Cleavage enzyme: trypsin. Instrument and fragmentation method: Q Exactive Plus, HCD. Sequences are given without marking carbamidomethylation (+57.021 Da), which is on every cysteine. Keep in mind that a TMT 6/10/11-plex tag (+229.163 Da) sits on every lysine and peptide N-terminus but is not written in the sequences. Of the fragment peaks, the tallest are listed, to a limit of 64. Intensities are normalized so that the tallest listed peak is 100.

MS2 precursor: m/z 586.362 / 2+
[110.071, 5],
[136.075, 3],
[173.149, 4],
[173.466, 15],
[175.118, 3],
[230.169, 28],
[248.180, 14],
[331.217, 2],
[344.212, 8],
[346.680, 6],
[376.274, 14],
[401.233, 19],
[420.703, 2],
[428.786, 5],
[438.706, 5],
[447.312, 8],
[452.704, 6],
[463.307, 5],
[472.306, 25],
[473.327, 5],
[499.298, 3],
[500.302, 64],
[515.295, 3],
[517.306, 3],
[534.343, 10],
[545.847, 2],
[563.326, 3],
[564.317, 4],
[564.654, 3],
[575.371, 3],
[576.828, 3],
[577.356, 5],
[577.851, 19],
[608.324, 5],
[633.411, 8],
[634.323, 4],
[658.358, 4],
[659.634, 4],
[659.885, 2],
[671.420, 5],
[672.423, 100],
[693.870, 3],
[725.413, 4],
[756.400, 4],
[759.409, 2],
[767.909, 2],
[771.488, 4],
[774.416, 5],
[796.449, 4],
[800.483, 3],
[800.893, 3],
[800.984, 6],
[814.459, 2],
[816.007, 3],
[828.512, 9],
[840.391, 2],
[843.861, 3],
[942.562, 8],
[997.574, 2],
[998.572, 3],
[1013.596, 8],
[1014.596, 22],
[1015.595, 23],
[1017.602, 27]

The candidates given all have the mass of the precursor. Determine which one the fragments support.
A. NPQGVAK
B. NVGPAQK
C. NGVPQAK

Choice C (NGVPQAK).

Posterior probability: 0.99
Fragment assignments: 230.169 tag ion, 344.212 b1, 376.274 y1, 401.233 b2, 447.312 y2, 472.306 a3, 500.302 b3, 575.371 y3, 577.356 precursor-H2O(2+), 577.851 precursor-NH3(2+), 672.423 y4, 725.413 b5, 771.488 y5, 796.449 b6, 828.512 y6